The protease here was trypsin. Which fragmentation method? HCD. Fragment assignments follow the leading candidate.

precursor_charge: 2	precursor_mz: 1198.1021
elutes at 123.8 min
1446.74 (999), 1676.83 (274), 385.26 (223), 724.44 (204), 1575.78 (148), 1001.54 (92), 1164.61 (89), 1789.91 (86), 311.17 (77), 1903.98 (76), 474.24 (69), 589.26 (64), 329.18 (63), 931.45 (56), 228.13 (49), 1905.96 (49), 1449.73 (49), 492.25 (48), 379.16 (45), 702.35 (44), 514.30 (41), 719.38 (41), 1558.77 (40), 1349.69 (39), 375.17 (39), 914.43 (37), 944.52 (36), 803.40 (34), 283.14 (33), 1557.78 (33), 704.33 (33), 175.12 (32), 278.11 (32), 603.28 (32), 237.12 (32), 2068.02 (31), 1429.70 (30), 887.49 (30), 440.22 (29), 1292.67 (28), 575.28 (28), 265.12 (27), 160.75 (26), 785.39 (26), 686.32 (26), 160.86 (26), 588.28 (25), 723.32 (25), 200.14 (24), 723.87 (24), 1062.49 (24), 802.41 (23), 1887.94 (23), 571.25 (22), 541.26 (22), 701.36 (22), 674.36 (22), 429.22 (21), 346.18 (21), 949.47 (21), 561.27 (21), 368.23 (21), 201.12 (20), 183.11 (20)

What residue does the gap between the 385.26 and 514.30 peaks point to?
The match is glutamate (E): gap 129.04, residue mass 129.04.

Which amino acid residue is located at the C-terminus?
The residue is arginine (R).

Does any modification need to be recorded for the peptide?
Modifications to report: none.

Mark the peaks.
- 175.12: y1+
- 183.11: int. VT-H2O
- 200.14: a3+
- 201.12: int. VT
- 228.13: b3+
- 237.12: int. TY-CO
- 265.12: int. TY
- 278.11: int. YN
- 283.14: int. PGQ
- 311.17: b4-H2O+
- 329.18: b4+
- 368.23: y3-NH3+
- 375.17: int. GGYP
- 379.16: int. TYN
- 385.26: y3+
- 474.24: b5-H2O+
- 492.25: b5+
- 514.30: y4+
- 588.28: b6-H2O+
- 589.26: b6-NH3+
- 701.36: b7-H2O+
- 702.35: b7-NH3+
- 719.38: b7+
- 723.87: y13++
- 724.44: y6+
- 802.41: b8-H2O+
- 803.40: b8-NH3+
- 887.49: y7+
- 931.45: b9-H2O+
- 944.52: y8+
- 949.47: b9+
- 1001.54: y9+
- 1164.61: y10+
- 1292.67: y11+
- 1349.69: y12+
- 1429.70: y13-NH3+
- 1446.74: y13+
- 1557.78: y14-H2O+
- 1558.77: y14-NH3+
- 1575.78: y14+
- 1676.83: y15+
- 1789.91: y16+
- 1903.98: y17+

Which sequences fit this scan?
GAVTYNLTEPGQYGGYPLEPLR
Est. probability: 99%

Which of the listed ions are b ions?
b3, b4, b5, b7 and b9.

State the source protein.
UDP-3-O-acylglucosamine N-acyltransferase (lpxD, Q6MPA8, Bdellovibrio bacteriovorus), residues 303 to 324.

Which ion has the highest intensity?
The peak at m/z 1446.74 comes from y13+, that is, the last 13 residues (PGQYGGYPLEPLR), charge 1+.